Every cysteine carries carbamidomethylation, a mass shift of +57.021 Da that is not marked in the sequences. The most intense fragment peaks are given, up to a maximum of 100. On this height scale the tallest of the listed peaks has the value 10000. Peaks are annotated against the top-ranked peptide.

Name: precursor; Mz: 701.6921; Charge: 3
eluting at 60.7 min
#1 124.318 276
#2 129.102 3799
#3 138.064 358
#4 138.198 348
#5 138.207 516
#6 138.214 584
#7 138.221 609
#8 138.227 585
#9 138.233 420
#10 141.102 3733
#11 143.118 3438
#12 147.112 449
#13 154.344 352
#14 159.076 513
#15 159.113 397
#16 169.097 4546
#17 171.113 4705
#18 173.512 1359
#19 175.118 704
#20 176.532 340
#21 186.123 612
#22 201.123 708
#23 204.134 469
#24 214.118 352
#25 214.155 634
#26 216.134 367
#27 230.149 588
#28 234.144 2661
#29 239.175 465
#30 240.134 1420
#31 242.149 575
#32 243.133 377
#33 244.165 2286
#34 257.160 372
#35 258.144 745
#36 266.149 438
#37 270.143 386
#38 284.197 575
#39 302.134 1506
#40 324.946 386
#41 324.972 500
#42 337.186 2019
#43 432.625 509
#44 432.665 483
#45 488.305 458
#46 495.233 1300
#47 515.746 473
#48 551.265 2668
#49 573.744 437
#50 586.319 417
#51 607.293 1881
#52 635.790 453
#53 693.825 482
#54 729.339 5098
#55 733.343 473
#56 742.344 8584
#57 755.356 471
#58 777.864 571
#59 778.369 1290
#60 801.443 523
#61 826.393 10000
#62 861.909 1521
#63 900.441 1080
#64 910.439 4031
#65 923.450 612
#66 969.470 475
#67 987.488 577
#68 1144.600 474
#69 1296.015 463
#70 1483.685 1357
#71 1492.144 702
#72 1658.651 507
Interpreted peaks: 147.112 (y(1)) | 234.144 (y(2)) | 729.339 (y(7)) | 693.825 (y(13)++) | 1483.685 (y(14)) | 742.344 (y(14)++) | 777.864 (y(15)++) | 826.393 (y(16)++) | 861.909 (y(17)++) | 910.439 (y(18)++) | 607.293 (y(18)+++) | 171.113 (b(2)) | 284.197 (b(3)) | 129.102 (y(1)-H2O) | 216.134 (y(2)-H2O) | 733.343 (y(14)-H2O++) | 143.118 (a(2)) | 141.102 (internal-PA-CO) | 169.097 (internal-PA) | 230.149 (internal-EK-CO) | 240.134 (internal-APA) | 258.144 (internal-EK) | 266.149 (internal-PAP) | 337.186 (internal-PAPA)
Candidate peptides:
1. AVIPAPAPAAEEEKPPADDSK - 99%
Mods: none
Theoretical neutral mass: 2102.0532 Da
Cleavages seen: 10 of 20
Protein match: Remorin C-terminal domain-containing protein (LOC123046022, A0A3B6C9T3)
Residues: 41-61
Species: Triticum aestivum
Measured neutral mass: 2102.054 Da
Residues the ladder does not order: A1-V2, A9-K14, P15-D19

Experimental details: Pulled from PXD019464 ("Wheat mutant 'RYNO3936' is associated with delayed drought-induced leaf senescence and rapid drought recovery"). The sample comes from Triticum aestivum. Digestion enzyme: trypsin. Mass spectrometer: Orbitrap Fusion.